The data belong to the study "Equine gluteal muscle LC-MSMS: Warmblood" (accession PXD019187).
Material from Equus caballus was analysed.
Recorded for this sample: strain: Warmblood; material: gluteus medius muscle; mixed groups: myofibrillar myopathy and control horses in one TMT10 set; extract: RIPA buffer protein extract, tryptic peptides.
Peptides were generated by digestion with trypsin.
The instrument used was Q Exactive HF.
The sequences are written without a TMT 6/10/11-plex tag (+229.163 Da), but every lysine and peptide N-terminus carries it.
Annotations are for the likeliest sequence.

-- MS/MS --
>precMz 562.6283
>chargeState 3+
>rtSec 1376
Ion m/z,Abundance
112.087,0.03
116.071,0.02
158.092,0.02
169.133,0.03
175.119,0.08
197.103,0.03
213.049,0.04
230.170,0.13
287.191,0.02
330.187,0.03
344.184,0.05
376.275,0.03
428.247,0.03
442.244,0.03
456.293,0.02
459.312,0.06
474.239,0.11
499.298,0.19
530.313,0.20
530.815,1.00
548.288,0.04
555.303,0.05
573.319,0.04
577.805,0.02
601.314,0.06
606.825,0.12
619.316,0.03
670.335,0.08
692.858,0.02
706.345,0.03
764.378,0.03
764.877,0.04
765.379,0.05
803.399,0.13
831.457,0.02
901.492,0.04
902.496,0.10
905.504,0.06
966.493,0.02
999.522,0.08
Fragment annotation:
175.119 → y1
619.316 → y5
706.345 → y6
803.399 → y7
999.522 → y9
606.825 → y11(2+)
474.239 → b2
344.184 → b4(2+)
442.244 → b6(2+)
577.805 → b9(2+)
158.092 → y1-17
670.335 → b4-17
112.087 → imm R-17
230.170 → whole tag
Peptide: EDGRPVPSSTQQR (99%)
Modifications: only the fixed ones
Formula: C66[13C]4H117N22[15N]O25
Calculated mass: 1684.8696 Da
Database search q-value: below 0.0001
Protein match: Basement membrane-specific heparan sulfate proteoglycan core protein (HSPG2, F7DMY7)
Location: 1735-1747
Taxon: Equus caballus